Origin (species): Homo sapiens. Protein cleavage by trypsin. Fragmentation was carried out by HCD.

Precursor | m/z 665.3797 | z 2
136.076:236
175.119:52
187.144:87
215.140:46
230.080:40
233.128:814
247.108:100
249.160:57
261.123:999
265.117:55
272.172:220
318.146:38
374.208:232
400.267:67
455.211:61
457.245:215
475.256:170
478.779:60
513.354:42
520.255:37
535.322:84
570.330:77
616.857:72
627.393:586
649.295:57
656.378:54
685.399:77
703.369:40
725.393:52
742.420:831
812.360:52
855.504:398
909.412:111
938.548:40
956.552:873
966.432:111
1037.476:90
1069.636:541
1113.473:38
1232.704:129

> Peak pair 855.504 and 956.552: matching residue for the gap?
Gap: 101.048 | Match: threonine (T) | Residue mass: 101.048

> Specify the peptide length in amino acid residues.
11 amino acid residues.

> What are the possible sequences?
PYITIN(deam)NLKPR
Probability: 0.99

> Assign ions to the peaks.
y1 at 175.119, y2 at 272.172, y3 at 400.267, y4 at 513.354, y5 at 627.393, y6 at 742.420, y7 at 855.504, y8 at 956.552, y8^2+ at 478.779, y9 at 1069.636, y9^2+ at 535.322, y10 at 1232.704, y10^2+ at 616.857, b2 at 261.123, b3 at 374.208, b4 at 475.256, b6 at 703.369, y6-17 at 725.393, y8-18 at 938.548, b4-18 at 457.245, b5-18 at 570.330, a2 at 233.128, parent-18^2+ at 656.378, int IT-28 at 187.144, int IT at 215.140, imm Y at 136.076